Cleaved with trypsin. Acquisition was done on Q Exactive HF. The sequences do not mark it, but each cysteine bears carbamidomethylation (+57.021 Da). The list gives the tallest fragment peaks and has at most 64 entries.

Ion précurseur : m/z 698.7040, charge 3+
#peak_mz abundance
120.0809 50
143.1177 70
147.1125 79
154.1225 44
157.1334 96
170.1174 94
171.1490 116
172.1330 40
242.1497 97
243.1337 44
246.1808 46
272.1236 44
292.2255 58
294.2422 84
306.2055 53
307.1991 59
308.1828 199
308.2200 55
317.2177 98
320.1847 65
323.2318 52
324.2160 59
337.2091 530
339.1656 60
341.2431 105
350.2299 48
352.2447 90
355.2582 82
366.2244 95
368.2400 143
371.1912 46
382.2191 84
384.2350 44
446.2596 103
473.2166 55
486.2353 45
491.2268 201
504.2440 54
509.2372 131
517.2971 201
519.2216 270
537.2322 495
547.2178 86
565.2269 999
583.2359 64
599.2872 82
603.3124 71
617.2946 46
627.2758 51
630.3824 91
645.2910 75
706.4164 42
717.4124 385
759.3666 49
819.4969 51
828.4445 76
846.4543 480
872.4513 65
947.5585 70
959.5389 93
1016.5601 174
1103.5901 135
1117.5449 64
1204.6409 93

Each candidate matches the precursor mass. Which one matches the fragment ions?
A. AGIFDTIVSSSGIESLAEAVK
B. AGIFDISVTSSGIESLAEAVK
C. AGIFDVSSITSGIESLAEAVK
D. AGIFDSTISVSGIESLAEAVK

AGIFDVSSITSGIESLAEAVK, listed as C.

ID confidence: confident
Matched peaks: 120.0809 = F immonium | 147.1125 = y(1) | 242.1497 = b(3) | 246.1808 = y(2) | 272.1236 = internal-AEA | 317.2177 = y(3) | 371.1912 = internal-AEAV | 446.2596 = y(4) | 486.2353 = b(5)-H2O | 504.2440 = b(5) | 517.2971 = y(5) | 603.3124 = b(6) | 630.3824 = y(6) | 717.4124 = y(7) | 759.3666 = b(8)-H2O | 828.4445 = y(8)-H2O | 846.4543 = y(8) | 872.4513 = b(9)-H2O | 959.5389 = y(9) | 1016.5601 = y(10) | 1103.5901 = y(11) | 1117.5449 = b(12)-H2O | 1204.6409 = y(12)